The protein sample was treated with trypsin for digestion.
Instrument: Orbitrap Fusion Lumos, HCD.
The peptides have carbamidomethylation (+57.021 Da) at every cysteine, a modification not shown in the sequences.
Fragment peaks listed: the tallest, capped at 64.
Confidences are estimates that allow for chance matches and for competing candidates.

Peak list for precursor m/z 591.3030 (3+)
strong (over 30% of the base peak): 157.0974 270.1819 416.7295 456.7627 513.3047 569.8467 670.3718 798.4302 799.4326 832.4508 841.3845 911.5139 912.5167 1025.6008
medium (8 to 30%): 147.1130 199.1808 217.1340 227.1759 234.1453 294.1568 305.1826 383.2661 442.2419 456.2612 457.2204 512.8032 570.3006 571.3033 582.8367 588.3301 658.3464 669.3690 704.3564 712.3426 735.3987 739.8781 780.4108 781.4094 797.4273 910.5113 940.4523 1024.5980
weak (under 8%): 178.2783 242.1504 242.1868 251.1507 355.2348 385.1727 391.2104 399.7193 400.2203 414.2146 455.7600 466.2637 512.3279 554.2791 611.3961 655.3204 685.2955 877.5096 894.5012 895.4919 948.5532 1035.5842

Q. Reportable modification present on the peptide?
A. Yes. Present: carbamylation on the N-terminus.

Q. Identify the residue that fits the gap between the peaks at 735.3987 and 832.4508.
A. It works out to 97.0521, which fits proline (P) (residue mass 97.0528).

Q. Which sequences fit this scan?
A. (carb)-LHYPTGEVPFPRGMK (confidence 0.90)

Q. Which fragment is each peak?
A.
y1+	147.1130
b1+	157.0974
b2+	294.1568
PTGE internal	385.1727
y7++	416.7295
b3+	457.2204
y8++	466.2637
b4+	554.2791
y5-NH3+	571.3033
y5+	588.3301
b5+	655.3204
y12++	658.3464
b6+	712.3426
y6+	735.3987
y13++	739.8781
y7+	832.4508
b7+	841.3845
b8+	940.4523

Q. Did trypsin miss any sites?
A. 1 missed: after R12.